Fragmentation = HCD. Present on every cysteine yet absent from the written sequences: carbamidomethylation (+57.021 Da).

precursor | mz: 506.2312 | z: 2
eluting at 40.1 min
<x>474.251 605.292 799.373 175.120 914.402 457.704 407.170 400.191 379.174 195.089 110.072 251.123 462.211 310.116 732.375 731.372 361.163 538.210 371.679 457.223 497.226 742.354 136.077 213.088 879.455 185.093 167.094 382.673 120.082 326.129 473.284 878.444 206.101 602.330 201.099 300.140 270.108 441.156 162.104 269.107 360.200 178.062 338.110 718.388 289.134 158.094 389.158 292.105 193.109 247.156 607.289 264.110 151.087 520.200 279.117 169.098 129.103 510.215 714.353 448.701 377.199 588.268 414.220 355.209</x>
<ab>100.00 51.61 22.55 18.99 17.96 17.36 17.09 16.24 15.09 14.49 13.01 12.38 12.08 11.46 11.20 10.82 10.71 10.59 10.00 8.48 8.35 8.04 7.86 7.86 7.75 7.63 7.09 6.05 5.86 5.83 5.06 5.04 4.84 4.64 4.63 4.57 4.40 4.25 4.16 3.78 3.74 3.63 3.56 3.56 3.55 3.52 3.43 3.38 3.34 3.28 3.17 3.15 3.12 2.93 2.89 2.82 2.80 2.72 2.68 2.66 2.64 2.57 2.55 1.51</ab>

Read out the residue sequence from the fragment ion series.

At charge 2+, a precursor m/z of 506.2312 gives a neutral mass of 1010.448 Da.

y ions, from the C-terminus, starting at water plus a proton (19.018):
y1 175.120: +156.102 = R
y3 377.199: +202.079 = a gap consistent with A + M, or T + T
y4 474.251: +97.052 = P
y5 605.292: +131.041 = M
y6 742.354: +137.062 = H
y7 799.373: +57.019 = G
y8 914.402: +115.029 = D
Gap between the last y ion and the whole peptide (MH+): 97.05 = P

b series, read from the N-terminus, starting from a proton (1.007):
b2 213.088: +212.081 = a gap consistent with D + P
b3 270.108: +57.020 = G
b4 407.170: +137.062 = H
b5 538.210: +131.040 = M

Result: PDGHMP[202.079]R, incomplete where a mass is shown.

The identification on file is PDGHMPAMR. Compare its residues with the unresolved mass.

202.079 Da is AM, whose residues add up to 202.078.
Peptide mass: 1010.443 Da (calculated).

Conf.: secure
Explained peaks:
mz,ion
474.25,y(4)
605.29,y(5)
799.37,y(7)
175.12,y(1)
914.40,y(8)
457.70,y(8)++
407.17,b(4)
400.19,y(7)++
379.17,a(4)
195.09,internal-GH
110.07,immonium H
310.12,internal-DGH
538.21,b(5)
371.68,y(6)++
457.22,y(4)-NH3
497.23,precursor-H2O++
742.35,y(6)
213.09,b(2)
185.09,a(2)
167.09,internal-GH-CO
326.13,internal-GHM
300.14,internal-MPA
270.11,b(3)
441.16,internal-DGHM
269.11,internal-HM
289.13,y(2)-NH3
158.09,y(1)-NH3
389.16,b(4)-H2O
520.20,b(5)-H2O
169.10,internal-PA
510.22,a(5)
448.70,y(8)-H2O++
377.20,y(3)
588.27,y(5)-NH3